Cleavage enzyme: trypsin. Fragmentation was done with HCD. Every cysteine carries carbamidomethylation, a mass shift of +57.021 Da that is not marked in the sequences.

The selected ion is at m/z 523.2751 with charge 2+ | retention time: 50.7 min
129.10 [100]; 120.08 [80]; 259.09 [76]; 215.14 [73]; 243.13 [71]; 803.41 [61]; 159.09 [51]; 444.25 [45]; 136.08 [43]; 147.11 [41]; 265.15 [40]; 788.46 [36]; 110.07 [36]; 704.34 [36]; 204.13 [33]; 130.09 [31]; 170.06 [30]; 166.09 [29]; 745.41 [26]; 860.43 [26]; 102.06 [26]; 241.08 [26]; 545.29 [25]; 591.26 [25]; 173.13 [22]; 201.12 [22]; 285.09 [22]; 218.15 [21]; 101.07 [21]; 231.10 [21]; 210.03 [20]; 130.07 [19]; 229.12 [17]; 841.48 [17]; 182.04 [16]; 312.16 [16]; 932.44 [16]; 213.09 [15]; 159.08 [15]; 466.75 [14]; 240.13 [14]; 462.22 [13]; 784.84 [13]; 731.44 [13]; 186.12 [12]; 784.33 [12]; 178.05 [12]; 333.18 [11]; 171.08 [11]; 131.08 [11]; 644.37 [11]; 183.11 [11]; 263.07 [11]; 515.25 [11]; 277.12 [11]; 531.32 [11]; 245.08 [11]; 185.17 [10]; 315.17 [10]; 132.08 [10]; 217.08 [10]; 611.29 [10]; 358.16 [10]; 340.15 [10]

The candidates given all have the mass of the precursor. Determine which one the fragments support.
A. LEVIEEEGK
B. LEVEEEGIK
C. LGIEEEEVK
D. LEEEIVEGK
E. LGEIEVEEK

The answer is LEVIEEEGK, option A. b and y ions matched to peaks: 8 for A, 5 for B, 2 for C, 6 for D and 2 for E.

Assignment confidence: near certain, 99%
Fragment annotation: 102.06 Imm-E, 129.10 y1-H2O, 130.09 y1-NH3, 147.11 y1, 186.12 y2-H2O, 204.13 y2, 215.14 a2, 243.13 b2, 315.17 y3-H2O, 333.18 y3, 462.22 y4, 591.26 y5, 704.34 y6, 803.41 y7